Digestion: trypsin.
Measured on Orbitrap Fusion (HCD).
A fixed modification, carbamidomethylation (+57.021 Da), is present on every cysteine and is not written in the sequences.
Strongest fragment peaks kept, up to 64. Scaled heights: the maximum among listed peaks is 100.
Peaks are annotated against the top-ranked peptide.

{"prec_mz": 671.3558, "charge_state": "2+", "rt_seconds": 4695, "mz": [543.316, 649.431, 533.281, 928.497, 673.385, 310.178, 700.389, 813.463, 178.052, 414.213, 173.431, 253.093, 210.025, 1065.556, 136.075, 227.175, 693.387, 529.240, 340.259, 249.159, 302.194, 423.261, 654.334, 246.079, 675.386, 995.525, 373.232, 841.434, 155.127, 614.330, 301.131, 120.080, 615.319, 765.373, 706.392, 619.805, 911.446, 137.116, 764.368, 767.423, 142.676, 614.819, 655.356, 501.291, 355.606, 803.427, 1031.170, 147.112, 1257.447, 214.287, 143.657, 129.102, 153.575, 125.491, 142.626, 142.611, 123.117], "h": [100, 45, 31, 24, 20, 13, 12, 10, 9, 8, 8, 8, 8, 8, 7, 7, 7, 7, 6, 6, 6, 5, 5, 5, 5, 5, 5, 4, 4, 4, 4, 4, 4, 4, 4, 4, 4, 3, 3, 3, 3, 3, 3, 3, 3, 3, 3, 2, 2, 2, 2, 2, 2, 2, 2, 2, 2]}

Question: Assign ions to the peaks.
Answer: 533.28 y9++ | 928.50 y8 | 700.39 y6 | 813.46 y7 | 414.21 b3 | 1065.56 y9 | 136.08 imm(Y) | 529.24 b4 | 249.16 a2 | 302.19 y2 | 373.23 y3 | 155.13 y1 | 120.08 imm(F) | 615.32 y10++ M+1 | 137.12 y1-H2O | 614.82 y10++ | 501.29 y4

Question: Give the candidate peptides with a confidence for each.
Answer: LYHDIAQQAFK(+8.01)
Match confidence: 0.99